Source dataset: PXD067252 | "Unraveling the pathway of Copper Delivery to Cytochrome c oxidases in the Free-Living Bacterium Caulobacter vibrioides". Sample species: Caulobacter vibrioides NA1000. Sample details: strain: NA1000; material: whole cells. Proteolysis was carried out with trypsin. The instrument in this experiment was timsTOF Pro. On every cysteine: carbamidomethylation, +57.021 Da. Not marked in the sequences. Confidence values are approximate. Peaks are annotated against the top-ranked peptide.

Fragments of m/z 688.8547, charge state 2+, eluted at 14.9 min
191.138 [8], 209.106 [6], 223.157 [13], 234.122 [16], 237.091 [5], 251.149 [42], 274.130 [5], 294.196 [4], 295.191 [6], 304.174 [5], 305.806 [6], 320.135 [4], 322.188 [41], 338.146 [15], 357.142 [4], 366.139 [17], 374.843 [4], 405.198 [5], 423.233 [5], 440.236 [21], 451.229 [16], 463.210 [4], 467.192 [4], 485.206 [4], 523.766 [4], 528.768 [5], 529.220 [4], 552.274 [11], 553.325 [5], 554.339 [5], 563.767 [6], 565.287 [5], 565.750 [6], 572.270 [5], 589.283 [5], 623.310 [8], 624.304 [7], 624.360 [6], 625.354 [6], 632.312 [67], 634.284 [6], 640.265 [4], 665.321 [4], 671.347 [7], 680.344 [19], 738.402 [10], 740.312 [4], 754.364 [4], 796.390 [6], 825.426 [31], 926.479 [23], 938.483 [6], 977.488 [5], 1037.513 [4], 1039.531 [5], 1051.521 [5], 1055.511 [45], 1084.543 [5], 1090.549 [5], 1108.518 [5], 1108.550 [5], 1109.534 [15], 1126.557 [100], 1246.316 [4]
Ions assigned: 440.236 is y4; 553.325 is y5; 624.360 is y6; 738.402 is y7; 825.426 is y8; 926.479 is y9; 1055.511 is y10; 1126.557 is y11; 632.312 is y12 2+; 251.149 is b2; 322.188 is b3; 451.229 is b4; 552.274 is b5; 1037.513 is y10-H2O; 1108.550 is y11-H2O; 1109.534 is y11-NH3; 623.310 is y12-H2O 2+; 304.174 is b3-H2O; 528.768 is b10-H2O 2+; 223.157 is a2; 294.196 is a3; 423.233 is a4; 680.344 is prec-NH3 2+; 320.135 is int HAE-H2O; 338.146 is int HAE
Proposed sequence: IHAETSNAIHGAR, near certain, 99%
Chemical formula: C57H93N21O19
Precursor error: -0.6 ppm
Share of listed intensity explained: 70%
Bonds covered: 9 of 12
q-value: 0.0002
Residues the ladder does not order: H10-R13